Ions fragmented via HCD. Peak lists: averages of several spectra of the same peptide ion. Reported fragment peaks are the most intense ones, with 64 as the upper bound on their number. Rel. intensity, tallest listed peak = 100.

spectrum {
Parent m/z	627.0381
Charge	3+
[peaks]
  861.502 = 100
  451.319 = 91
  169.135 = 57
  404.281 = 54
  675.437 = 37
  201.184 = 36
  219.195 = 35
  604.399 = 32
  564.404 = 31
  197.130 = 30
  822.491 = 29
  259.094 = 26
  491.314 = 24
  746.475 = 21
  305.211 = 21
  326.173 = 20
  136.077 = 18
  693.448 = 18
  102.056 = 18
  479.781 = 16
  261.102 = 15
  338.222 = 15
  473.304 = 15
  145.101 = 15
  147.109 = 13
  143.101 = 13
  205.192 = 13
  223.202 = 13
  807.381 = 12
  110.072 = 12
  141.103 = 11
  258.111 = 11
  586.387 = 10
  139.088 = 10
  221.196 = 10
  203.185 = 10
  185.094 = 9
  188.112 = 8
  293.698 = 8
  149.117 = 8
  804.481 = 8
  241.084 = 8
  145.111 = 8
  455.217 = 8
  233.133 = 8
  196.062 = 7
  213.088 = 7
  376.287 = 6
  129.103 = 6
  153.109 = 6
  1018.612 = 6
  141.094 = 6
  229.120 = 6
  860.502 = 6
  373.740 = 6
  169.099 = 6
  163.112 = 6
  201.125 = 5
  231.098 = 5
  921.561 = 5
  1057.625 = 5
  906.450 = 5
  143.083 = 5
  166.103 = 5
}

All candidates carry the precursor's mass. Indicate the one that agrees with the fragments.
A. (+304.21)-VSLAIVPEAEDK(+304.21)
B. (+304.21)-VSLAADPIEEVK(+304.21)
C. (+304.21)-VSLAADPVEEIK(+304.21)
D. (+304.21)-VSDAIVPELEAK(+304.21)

C - (+304.21)-VSLAADPVEEIK(+304.21). A count of matched b and y ions gives 5 for A, 9 for B, 13 for C and 3 for D.

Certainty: almost certain
Ions assigned: 861.502 = b6, 451.319 = y1, 169.135 = PV-CO internal, 404.281 = b1, 675.437 = b4, 604.399 = b3, 564.404 = y2, 197.130 = PV internal, 822.491 = y4, 259.094 = EE internal, 491.314 = b2, 746.475 = b5, 305.211 = cleaved tag, 326.173 = PVE internal, 693.448 = y3, 102.056 = E immonium, 338.222 = y3-H2O 2+, 473.304 = b2-H2O, 258.111 = AAD internal, 586.387 = b3-H2O, 185.094 = DP-CO internal, 804.481 = y4-H2O, 241.084 = EE-H2O internal, 455.217 = PVEE internal, 213.088 = DP internal, 376.287 = a1, 1018.612 = y6, 229.120 = VE internal, 201.125 = SL internal, 231.098 = EE-CO internal, 921.561 = y5, 1057.625 = b8, 143.083 = AA internal